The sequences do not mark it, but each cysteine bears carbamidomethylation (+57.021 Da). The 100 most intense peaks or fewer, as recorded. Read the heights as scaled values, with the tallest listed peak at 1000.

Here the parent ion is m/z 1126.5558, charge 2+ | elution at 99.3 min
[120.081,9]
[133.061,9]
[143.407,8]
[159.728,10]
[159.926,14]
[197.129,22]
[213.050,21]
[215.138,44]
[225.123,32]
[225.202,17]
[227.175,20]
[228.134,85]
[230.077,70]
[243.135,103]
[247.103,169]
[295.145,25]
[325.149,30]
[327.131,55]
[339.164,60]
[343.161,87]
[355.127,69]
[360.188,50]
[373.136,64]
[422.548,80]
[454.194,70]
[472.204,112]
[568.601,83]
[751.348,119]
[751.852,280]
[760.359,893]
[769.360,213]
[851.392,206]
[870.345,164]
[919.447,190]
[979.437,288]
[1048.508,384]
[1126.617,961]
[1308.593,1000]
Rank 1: EENVEIHQTLDQTLLELNN
Confidence: 90%
Molecular formula: C95H154N26O37
Theoretical neutral mass: 2251.0968 Da
Error: +0.1 ppm
Share of listed intensity explained: 38%
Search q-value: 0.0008
Termini: one end was not made by the enzyme
Fragment annotation:
* 133.061 = y1
* 197.129 = internal TL-H2O
* 215.138 = internal TL
* 225.123 = internal EI-H2O
* 227.175 = internal LL
* 228.134 = internal LN
* 230.077 = y2-NH3
* 243.135 = internal EI
* 247.103 = y2
* 343.161 = y3-NH3
* 355.127 = b3-H2O
* 360.188 = y3
* 373.136 = b3
* 454.194 = b4-H2O
* 472.204 = b4
* 760.359 = b13-H2O++
* 769.360 = b13++
* 851.392 = b7

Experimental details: Source species: Homo sapiens. Conditions of this sample: clinical group: ovarian cancer metastasis; extract: ECM enrichment, urea solubilization, trypsin digest. enzyme=trypsin. Measurements were performed with Q Exactive as the instrument.